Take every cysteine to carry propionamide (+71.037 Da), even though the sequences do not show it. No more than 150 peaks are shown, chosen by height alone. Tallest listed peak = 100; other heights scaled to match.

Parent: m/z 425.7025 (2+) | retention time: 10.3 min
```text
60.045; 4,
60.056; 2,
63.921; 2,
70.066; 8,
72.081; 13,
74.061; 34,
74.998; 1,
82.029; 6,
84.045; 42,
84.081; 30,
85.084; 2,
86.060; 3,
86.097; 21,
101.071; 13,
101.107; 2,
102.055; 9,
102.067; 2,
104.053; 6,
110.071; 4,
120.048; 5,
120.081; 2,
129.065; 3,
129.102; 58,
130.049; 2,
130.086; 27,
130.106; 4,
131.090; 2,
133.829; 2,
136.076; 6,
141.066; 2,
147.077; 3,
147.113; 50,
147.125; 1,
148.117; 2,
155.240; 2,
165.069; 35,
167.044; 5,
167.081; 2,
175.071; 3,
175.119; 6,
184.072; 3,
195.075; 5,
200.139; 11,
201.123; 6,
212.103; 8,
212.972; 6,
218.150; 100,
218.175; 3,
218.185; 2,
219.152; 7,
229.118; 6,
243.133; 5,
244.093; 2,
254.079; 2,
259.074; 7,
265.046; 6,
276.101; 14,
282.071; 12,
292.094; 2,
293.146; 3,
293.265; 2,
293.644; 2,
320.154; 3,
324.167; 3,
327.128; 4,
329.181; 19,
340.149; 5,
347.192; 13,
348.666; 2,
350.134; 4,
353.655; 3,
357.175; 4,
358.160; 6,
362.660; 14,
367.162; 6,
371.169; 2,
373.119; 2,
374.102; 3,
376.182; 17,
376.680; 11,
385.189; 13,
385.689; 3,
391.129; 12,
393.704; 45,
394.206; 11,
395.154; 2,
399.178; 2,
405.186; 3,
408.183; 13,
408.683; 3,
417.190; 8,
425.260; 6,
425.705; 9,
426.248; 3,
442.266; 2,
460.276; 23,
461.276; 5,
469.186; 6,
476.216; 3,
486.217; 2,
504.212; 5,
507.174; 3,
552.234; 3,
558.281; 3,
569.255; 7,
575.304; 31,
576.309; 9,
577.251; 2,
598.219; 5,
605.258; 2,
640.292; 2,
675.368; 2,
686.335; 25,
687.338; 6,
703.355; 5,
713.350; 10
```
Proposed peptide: M[Oxidation]QDLEAK
Conf.: near certain
Modifications: oxidation on M1 | Formula: C34H59N9O14S | Precursor mass error: +0.3 ppm | Backbone bonds with an ion: 5 of 6
Peaks accounted for:
218.150 y2
129.102 y1-H2O
147.113 y1
393.704 p-CH4SO^2+
84.045 Imm-E-H2O
575.304 y5
84.081 Imm-K-NH3
130.086 y1-NH3
686.335 y6-NH3
460.276 y4
86.097 Imm-L/I
329.181 y3-H2O
276.101 b2
101.071 Imm-Q
347.192 y3
391.129 b3
200.139 y2-H2O
394.206 p-CH4SO^2+ 13C
576.309 y5 13C
102.055 Imm-E
425.705 p^2+
417.190 p-NH3^2+
212.103 b2-CH4SO
259.074 b2-NH3
569.255 b5-CH4SO
219.152 y2 13C
201.123 y2-NH3
358.160 internal-DLE
687.338 y6-NH3 13C
104.053 Imm-M
504.212 b4
120.048 a1
461.276 y4 13C
340.149 internal-DLE-H2O
327.128 b3-CH4SO
130.106 y1-H2O 13C
357.175 internal-QDL
374.102 b3-NH3
476.216 a4
558.281 y5-NH3
148.117 y1 13C
640.292 b6-CH4SO
101.107 Imm-K
373.119 b3-H2O
442.266 y4-H2O
486.217 internal-QDLE
131.090 y1-NH3 13C
85.084 Imm-K-NH3 13C

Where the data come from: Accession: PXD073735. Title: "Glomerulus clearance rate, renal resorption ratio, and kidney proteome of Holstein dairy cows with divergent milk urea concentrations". The specimen is from Bos taurus. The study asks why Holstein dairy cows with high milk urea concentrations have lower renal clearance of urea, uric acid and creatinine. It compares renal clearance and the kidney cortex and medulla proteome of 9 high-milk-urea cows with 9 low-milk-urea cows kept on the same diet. Conditions of this sample: strain: German Holstein; material: kidney cortex and medulla; medium: total mixed ration, 15% crude protein. Enzymatic digestion was performed using trypsin. Mass spectrometer: Q Exactive HF.